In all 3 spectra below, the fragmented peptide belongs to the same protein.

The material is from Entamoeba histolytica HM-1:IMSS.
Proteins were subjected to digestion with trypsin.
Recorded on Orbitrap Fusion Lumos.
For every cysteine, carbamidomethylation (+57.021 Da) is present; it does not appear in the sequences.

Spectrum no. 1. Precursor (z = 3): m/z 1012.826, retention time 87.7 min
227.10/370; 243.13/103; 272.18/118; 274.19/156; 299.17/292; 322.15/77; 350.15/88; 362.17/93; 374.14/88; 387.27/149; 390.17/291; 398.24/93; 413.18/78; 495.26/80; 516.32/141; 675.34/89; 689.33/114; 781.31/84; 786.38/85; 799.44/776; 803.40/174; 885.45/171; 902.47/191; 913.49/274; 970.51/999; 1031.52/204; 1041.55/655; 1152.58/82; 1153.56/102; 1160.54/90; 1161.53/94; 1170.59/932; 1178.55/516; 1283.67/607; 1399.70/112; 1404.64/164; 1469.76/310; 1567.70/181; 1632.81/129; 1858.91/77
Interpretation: QGIVGGYQVEM[Oxidation]PEYWLEAGNPWEIVR, probability 99%
Explained peaks: y8+ 970.51 | y10+ 1170.59 | y6+ 799.44 | y9+ 1041.55 | y11+ 1283.67 | b11+ 1178.55 | internal-PE 227.10 | y12+ 1469.76 | b3+ 299.17 | internal-PEY 390.17 | y7+ 913.49 | b10+ 1031.52 | b9+ 902.47 | b14+ 1567.70 | b8+ 803.40 | b9-NH3+ 885.45 | b13+ 1404.64 | y2+ 274.19 | y3+ 387.27 | y4+ 516.32 | y13+ 1632.81 | internal-PEYWL 689.33 | internal-LE 243.13 | y10-NH3+ 1153.56 | b11-NH3+ 1161.53 | b4+ 398.24 | b11-H2O+ 1160.54 | b7+ 675.34 | internal-YW 350.15 | internal-EM[Oxidation]P 374.14 | b8-NH3+ 786.38 | y10-H2O+ 1152.58 | b6-NH3+ 495.26 | internal-PWE 413.18 | y15+ 1858.91 | internal-YW-CO 322.15

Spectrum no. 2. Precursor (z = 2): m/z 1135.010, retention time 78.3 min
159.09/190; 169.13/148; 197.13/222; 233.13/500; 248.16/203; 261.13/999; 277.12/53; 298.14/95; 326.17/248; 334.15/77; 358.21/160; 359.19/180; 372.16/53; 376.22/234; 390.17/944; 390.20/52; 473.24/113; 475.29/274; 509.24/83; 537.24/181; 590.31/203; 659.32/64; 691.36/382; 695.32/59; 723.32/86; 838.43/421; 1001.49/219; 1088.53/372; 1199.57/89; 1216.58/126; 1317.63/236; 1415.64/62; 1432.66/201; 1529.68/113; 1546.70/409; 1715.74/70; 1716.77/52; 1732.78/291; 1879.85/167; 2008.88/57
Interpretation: M[Oxidation]LEFWNDTQSYFTDVQTK, probability 99%
Explained peaks: b2+ 261.13 | b3+ 390.17 | a2+ 233.13 | y7+ 838.43 | y13+ 1546.70 | y6+ 691.36 | y9+ 1088.53 | y14+ 1732.78 | y4+ 475.29 | b3-CH4SO+ 326.17 | y11+ 1317.63 | y3+ 376.22 | b2-CH4SO+ 197.13 | y8+ 1001.49 | y2+ 248.16 | y5+ 590.31 | y12+ 1432.66 | imm W 159.09 | b4+ 537.24 | y3-NH3+ 359.19 | y15+ 1879.85 | y3-H2O+ 358.21 | y10+ 1216.58 | y13-NH3+ 1529.68 | b4-CH4SO+ 473.24 | y10-NH3+ 1199.57 | b5+ 723.32 | a4+ 509.24 | internal-FW 334.15 | y14-NH3+ 1715.74 | y11++ 659.32 | y12-NH3+ 1415.64 | a5+ 695.32 | y16+ 2008.88 | b3-H2O+ 372.16 | internal-EF 277.12 | internal-LEF 390.20

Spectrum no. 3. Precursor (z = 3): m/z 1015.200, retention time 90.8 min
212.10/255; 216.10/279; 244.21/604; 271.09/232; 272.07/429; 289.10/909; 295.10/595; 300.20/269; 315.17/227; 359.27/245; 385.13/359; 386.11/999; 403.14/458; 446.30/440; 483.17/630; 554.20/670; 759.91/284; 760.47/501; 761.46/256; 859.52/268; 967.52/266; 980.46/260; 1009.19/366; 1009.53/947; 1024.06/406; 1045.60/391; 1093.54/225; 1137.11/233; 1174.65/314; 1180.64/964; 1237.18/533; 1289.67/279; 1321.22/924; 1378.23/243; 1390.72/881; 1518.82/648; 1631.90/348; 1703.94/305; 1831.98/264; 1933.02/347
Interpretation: QCNPALSQVITEAIKTDEWVSNLSLVK, probability 99%
Explained peaks: b3-NH3+ 386.11 | y21++ 1180.64 | precursor-NH3+++ 1009.53 | y24++ 1321.22 | b2+ 289.10 | y12+ 1390.72 | b5-NH3+ 554.20 | y13+ 1518.82 | b4-NH3+ 483.17 | y22++ 1237.18 | b3+ 403.14 | y4+ 446.30 | b2-NH3+ 272.07 | y9+ 1045.60 | precursor-H2O+++ 1009.19 | b3-H2O+ 385.13 | y14+ 1631.90 | y17+ 1933.02 | y10+ 1174.65 | y13++ 759.91 | y11+ 1289.67 | internal-SQ 216.10 | y8+ 859.52 | y16+ 1831.98 | b9-H2O+ 980.46 | internal-NP 212.10 | y3+ 359.27 | y20++ 1137.11 | b2-H2O+ 271.09 | internal-SQV 315.17 | b10-H2O+ 1093.54

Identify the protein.
Alpha-1,4 glucan phosphorylase (EHI_138380, C4M3I0).

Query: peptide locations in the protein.
MLEFWNDTQSYFTDVQTK (87-104), QGIVGGYQVEMPEYWLEAGNPWEIVR (192-217), QCNPALSQVITEAIKTDEWVSNLSLVK (520-546).

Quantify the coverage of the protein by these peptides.
8% coverage, from 71 of 867 residues.